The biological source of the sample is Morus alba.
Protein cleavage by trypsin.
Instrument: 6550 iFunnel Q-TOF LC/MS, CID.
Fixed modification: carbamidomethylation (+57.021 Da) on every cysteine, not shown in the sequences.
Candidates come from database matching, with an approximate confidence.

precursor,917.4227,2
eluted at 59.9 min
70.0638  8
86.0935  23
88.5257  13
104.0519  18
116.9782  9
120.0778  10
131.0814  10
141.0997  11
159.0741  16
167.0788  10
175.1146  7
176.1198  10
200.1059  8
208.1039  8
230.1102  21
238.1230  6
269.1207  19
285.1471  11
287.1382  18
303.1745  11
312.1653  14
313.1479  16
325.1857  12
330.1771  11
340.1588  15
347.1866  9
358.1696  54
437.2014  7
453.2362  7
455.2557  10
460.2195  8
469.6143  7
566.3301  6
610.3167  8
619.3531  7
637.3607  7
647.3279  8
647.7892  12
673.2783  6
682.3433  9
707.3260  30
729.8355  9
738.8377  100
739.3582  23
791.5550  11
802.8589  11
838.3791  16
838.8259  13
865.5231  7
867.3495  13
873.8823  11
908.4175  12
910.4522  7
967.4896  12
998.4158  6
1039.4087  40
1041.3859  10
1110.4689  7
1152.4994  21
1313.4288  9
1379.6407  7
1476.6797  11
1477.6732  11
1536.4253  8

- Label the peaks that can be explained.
  175.1146 y1 +R
303.1745 y2 +Q
707.3260 y5 +PFC
867.3495 y6 +C
1039.4087 y8 +GD
1152.4994 y9 +L
1379.6407 y11 +NL
1476.6797 y12 +P
738.8377 y12 2+
802.8589 y14 2+ +GA
838.3791 y15 2+ +A
159.0741 b2 +SA
230.1102 b3 +A
287.1382 b4 +G
358.1696 b5 +A
682.3433 b8 +PNL
967.4896 b11 +LGD
729.8355 y12-H2O 2+
269.1207 b4-H2O
340.1588 b5-H2O
1110.4689 b12-NH3
131.0814 a2
330.1771 a5
908.4175 p-H2O 2+
325.1857 internal-PNL
610.3167 internal-PNLLGD
70.0638 imm P
86.0935 imm L/I
120.0778 imm F
1477.6732 y12 isotope

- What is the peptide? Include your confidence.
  {"SAAGAPNLLGDCPFCQR": 0.99}

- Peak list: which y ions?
  y1, y2, y5, y6, y8, y9, y11, y12, y14 and y15.

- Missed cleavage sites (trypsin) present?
  No, none.

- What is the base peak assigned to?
  mz=738.8377; ion=y12 2+; description=the last 12 residues (PNLLGDCPFCQR), charge 2+

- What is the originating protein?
  Glutathione S-transferase (L484_025426, W9RCX8, Morus notabilis), residues 9 to 25.